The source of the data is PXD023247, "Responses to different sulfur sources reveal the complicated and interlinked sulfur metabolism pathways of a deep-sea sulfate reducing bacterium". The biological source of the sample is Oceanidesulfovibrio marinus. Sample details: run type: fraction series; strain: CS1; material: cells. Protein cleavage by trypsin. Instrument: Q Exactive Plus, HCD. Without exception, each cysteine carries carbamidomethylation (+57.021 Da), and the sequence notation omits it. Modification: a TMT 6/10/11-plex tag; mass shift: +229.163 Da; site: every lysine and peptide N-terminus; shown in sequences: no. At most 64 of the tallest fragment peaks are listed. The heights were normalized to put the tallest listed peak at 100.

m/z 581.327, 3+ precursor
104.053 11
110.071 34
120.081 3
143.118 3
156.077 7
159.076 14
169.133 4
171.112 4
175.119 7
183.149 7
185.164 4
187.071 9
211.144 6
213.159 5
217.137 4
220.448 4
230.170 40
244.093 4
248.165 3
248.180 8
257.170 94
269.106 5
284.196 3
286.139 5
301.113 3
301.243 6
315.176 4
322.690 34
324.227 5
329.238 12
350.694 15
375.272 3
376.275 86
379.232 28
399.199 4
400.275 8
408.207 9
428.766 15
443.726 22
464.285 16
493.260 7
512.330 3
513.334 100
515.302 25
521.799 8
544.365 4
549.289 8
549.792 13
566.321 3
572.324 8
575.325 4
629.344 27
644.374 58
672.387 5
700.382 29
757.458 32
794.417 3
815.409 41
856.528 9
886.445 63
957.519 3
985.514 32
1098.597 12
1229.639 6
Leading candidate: VADGGAN[Deamidated]AVLMHK
Reliability: 99%
Other possibilities: none found
Mods: deamidation on N7
Monoisotopic mass: 1740.9598 Da
Intensity explained: 85%
Residues the ladder does not order: none
Annotated peaks:
104.053	immonium M
110.071	immonium H
143.118	int. AV-CO
159.076	int. AD-CO
171.112	int. AV
185.164	int. VL-CO
187.071	int. AD
213.159	int. VL
230.170	whole tag
244.093	int. ADG
257.170	y2²⁺
269.106	int. MH
284.196	int. AVL
286.139	int. N[Deamidated]AV
301.113	int. ADGG
301.243	a1
322.690	y3²⁺
329.238	b1
376.275	y1
379.232	y4²⁺
400.275	b2
428.766	y5²⁺
464.285	y6²⁺
513.334	y2
515.302	b3
521.799	y7²⁺
572.324	b4
575.325	precursor-H2O³⁺
629.344	b5
644.374	y3
672.387	a6
700.382	b6
757.458	y4
815.409	b7
856.528	y5
886.445	b8
957.519	a9
985.514	b9
1098.597	b10
1229.639	b11